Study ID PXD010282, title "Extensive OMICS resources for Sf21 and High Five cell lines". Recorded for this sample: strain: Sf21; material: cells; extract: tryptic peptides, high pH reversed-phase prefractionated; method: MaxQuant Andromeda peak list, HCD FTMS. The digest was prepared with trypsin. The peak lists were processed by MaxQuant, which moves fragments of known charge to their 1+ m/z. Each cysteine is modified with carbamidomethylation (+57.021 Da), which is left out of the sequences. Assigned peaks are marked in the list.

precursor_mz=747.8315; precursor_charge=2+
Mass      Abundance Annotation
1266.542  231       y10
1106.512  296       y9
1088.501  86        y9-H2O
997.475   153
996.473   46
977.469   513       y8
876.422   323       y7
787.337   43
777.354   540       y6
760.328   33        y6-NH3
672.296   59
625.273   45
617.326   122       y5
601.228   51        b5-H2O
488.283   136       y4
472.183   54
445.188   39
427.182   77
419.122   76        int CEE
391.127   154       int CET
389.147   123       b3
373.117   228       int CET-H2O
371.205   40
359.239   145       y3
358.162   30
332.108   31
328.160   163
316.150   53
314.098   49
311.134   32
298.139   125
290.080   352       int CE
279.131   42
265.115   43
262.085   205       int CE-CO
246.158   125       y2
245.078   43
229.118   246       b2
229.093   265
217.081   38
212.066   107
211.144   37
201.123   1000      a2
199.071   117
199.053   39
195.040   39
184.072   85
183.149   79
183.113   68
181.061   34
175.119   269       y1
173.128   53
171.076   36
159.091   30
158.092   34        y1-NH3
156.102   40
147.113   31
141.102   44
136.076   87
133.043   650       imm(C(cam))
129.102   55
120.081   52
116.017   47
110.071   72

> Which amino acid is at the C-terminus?
That is arginine (R).

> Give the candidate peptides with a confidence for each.
DICETVCEELAR (very high, 99%)

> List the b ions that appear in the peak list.
b2 and b3.

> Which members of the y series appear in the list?
y1, y2, y3, y4, y5, y6, y7, y8, y9 and y10.

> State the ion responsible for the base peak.
Assignment for m/z 201.123: a2, i.e. the first 2 residues (DI), charge 1+, minus CO.

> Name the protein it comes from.
Exocyst complex component 2 (LOC118262775, A0A9R0DUR2, Spodoptera frugiperda), residues 785 to 796 (shared; other genes: 3).